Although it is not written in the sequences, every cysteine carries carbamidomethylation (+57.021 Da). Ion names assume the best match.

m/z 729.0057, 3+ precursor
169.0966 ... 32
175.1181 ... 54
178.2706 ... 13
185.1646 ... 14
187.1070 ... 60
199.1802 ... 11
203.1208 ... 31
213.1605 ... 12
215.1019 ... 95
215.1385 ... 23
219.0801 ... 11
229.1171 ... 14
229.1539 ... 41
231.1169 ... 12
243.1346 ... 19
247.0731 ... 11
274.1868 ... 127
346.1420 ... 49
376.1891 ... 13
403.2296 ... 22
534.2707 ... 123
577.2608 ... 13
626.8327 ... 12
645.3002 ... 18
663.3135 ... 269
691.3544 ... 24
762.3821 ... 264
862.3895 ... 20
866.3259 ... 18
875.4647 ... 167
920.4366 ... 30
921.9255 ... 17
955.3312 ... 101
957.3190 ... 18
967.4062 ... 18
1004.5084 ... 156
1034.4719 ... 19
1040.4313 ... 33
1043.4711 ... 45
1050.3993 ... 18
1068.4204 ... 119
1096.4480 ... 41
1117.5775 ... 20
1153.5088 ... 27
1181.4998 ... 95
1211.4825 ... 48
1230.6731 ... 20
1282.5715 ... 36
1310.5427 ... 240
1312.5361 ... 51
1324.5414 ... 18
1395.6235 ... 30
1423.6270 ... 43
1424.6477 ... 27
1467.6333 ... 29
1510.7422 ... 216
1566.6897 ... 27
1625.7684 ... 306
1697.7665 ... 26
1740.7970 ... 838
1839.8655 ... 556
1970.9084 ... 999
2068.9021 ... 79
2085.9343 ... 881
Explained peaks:
y(1) 175.12
LV-CO internal 185.16
a(2) 187.11
MV-CO internal 203.12
LV internal 213.16
b(2) 215.10
LE-CO internal 215.14
DM-CO internal 219.08
VE internal 229.12
MV internal 231.12
LE internal 243.13
DM internal 247.07
y(2) 274.19
b(3) 346.14
y(3) 403.23
y(4) 534.27
y(5)-H2O 645.30
y(5) 663.31
y(11) 2+ 691.35
y(6) 762.38
y(14)-NH3 2+ 862.39
y(7) 875.46
y(15) 2+ 920.44
b(8) 955.33
y(8) 1004.51
y(17)-H2O 2+ 1034.47
y(17) 2+ 1043.47
b(9)-H2O 1050.40
b(9) 1068.42
a(10) 1153.51
b(10) 1181.50
y(10) 1230.67
b(11) 1310.54
a(12) 1395.62
b(12) 1423.63
y(12) 1510.74
y(13) 1625.77
y(14) 1740.80
y(15) 1839.87
y(16) 1970.91
y(17)-NH3 2068.90
y(17) 2085.93
Possible identities:
* VDMVDDEELLELVEMEVR with a sodium ion in place of a proton (+21.982 Da) (unlocalised) | 0.90
Protein match: Elongation factor Tu (tuf, P64028)
Organism: Staphylococcus aureus
Measured neutral mass: 2183.995 Da

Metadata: Organism of origin: Staphylococcus aureus. Digestion enzyme: trypsin. MS/MS acquired on Orbitrap Fusion Lumos.